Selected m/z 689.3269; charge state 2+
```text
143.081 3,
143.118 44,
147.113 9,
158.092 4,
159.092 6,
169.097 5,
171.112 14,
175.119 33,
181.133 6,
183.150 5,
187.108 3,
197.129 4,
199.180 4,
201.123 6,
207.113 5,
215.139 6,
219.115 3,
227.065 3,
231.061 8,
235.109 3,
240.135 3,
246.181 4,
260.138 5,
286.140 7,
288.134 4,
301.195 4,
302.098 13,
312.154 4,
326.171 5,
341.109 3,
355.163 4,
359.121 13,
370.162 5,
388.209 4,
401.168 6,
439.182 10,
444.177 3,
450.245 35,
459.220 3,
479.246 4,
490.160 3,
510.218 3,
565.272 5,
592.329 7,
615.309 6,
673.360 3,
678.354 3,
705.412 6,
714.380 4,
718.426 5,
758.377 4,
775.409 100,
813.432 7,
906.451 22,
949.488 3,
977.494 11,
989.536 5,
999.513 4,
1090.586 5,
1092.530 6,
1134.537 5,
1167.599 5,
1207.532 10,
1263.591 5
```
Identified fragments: {"175.119": "y(1) +R", "450.245": "y(4) +GFA", "565.272": "y(5) +D", "678.354": "y(6) +L", "775.409": "y(7) +P", "388.209": "y(7)^2", "906.451": "y(8) +M", "977.494": "y(9) +A", "1092.530": "y(10) +D", "1207.532": "y(11) +D", "171.112": "b(2) +GI", "286.140": "b(3) +D", "401.168": "b(4) +D", "158.092": "y(1)-NH3", "758.377": "y(7)-NH3", "143.118": "a(2)", "219.115": "int FA", "231.061": "int DD", "302.098": "int DDA", "326.171": "int PLD"}
Assignment: GIDDAMPLDGFAR 99%
Mods: none; Precursor mass error: -0.1 ppm; Matched intensity: 61%; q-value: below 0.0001

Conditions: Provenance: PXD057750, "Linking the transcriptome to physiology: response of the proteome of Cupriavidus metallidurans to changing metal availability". The material is from Cupriavidus metallidurans CH34. Sample conditions: medium: Tris-buffered mineral salt medium with sodium gluconate. enzyme=trypsin. MS/MS on Orbitrap Exploris 480, fragmentation by HCD.